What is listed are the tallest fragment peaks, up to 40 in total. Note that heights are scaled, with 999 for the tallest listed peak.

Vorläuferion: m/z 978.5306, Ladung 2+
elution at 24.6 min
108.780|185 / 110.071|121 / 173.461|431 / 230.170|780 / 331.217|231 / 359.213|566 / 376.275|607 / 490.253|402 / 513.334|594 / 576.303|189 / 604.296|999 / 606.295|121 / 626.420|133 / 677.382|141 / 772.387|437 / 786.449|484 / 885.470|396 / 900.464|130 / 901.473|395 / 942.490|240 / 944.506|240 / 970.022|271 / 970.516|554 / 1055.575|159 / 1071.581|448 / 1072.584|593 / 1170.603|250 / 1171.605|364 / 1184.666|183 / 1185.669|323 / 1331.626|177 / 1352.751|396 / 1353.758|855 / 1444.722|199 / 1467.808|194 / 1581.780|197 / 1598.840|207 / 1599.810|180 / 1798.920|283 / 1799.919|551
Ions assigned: 376.28 is y(1) +K(tmt) | 513.33 is y(2) +H | 626.42 is y(3) +L | 786.45 is y(4) +C(cam) | 901.47 is y(5) +D | 1071.58 is y(7) +GI | 1184.67 is y(8) +L | 1352.75 is y(10) +PA | 359.21 is b(1) +(tmt)-E | 490.25 is b(2) +M | 604.30 is b(3) +N | 772.39 is b(5) +PA | 885.47 is b(6) +L | 942.49 is b(7) +G | 1055.58 is b(8) +I | 1170.60 is b(9) +D | 331.22 is a(1) | 576.30 is a(3) | 110.07 is H immonium | 230.17 is intact tag | 1072.58 is y(7) 13C
Sequences that fit:
1) (tmt)-EMNPALGIDC(cam)LHK(tmt) - 0.99
Modifications: a TMT 6/10/11-plex tag on the N-terminus, carbamidomethylation on C10 and a TMT 6/10/11-plex tag on K13
Chemical formula: C79[13C]8H144N20[15N]2O24S2
Monoisotopic mass: 1955.0374 Da
Share of listed intensity explained: 61%
Cleavages seen: 11 of 12
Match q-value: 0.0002
Measured neutral mass: 1955.047 Da
Residues the ladder does not order: P4-A5

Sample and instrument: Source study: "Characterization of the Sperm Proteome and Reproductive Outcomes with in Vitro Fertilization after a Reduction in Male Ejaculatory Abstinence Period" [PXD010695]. Derived from Homo sapiens. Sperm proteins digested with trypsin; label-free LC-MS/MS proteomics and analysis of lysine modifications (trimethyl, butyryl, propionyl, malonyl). Experimental condition: material: sperm from semen; clinical group: normal. Digestion enzyme: trypsin. Instrument and fragmentation method: Orbitrap Fusion, HCD.